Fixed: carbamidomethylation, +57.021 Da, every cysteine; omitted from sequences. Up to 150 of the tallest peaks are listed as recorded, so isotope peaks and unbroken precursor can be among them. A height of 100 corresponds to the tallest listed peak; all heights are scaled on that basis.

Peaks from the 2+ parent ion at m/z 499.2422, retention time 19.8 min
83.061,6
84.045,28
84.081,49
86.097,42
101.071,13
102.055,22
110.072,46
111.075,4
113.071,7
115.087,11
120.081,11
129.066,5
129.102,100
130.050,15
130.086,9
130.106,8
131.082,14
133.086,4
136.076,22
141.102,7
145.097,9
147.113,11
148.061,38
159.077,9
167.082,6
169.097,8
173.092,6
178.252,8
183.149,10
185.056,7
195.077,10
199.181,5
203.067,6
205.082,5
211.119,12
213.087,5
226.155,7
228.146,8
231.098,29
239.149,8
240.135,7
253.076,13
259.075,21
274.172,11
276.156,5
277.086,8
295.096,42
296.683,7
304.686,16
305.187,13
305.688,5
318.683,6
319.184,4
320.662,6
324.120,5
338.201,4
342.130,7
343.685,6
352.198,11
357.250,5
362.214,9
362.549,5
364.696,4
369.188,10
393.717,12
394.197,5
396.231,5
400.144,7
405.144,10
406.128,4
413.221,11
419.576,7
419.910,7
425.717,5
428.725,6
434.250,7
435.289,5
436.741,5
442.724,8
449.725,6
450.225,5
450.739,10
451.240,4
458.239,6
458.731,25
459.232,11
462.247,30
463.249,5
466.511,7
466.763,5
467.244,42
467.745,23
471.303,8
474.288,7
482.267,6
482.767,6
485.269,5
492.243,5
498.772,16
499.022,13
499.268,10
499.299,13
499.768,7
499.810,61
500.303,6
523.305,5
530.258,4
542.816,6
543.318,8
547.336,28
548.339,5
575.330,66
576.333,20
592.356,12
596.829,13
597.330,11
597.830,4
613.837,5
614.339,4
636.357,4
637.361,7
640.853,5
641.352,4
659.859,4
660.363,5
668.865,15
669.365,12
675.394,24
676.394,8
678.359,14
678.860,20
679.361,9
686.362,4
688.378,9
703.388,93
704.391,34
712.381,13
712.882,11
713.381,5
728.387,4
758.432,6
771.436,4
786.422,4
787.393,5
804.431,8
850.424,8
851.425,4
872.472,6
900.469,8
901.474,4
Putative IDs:
#1 ARYALQM(ox)E - near certain
Modified residues: oxidation on M7; Formula: C42H68N12O14S; Matched intensity: 39%; Bond coverage: 5 of 7; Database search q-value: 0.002; Source protein: Keratin, type I cytoskeletal 18 (KRT18, P05783); Protein positions: 329-336; Taxon: Homo sapiens; Residues whose order the peaks leave open: A1-R2, Y3-A4
Peak annotations:
m/z 148.06: y1
m/z 295.10: y2
m/z 228.15: b2
m/z 462.25: b4
m/z 575.33: b5
m/z 703.39: b6
m/z 352.20: b6^2
m/z 850.42: b7
m/z 425.72: b7^2
m/z 130.05: y1-H2O
m/z 231.10: y2-CH4SO
m/z 277.09: y2-H2O
m/z 405.14: y3-H2O
m/z 406.13: y3-NH3
m/z 211.12: b2-NH3
m/z 686.36: b6-NH3
m/z 343.69: b6-NH3^2
m/z 786.42: b7-CH4SO
m/z 434.25: a4
m/z 547.34: a5
m/z 675.39: a6
m/z 467.24: precursor-CH4SO^2
m/z 84.05: immonium E-H2O
m/z 86.10: immonium L/I
m/z 101.07: immonium Q
m/z 102.06: immonium E
m/z 136.08: immonium Y
m/z 463.25: b4+i
m/z 467.75: precursor-CH4SO^2+i
m/z 548.34: a5+i
m/z 576.33: b5+i
m/z 676.39: a6+i
m/z 704.39: b6+i
m/z 851.43: b7+i

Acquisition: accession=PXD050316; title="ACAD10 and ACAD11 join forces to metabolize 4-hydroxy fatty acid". Sample: Homo sapiens. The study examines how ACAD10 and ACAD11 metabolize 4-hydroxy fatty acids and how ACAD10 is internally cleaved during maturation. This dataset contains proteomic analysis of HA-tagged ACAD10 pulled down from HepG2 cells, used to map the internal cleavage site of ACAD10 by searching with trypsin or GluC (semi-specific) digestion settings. Recorded for this sample: material: cell lysate affinity pull-down; extract: anti-HA pull-down. The proteins underwent Glu-C digestion. Instrument: Orbitrap Fusion Lumos (fragmentation by HCD).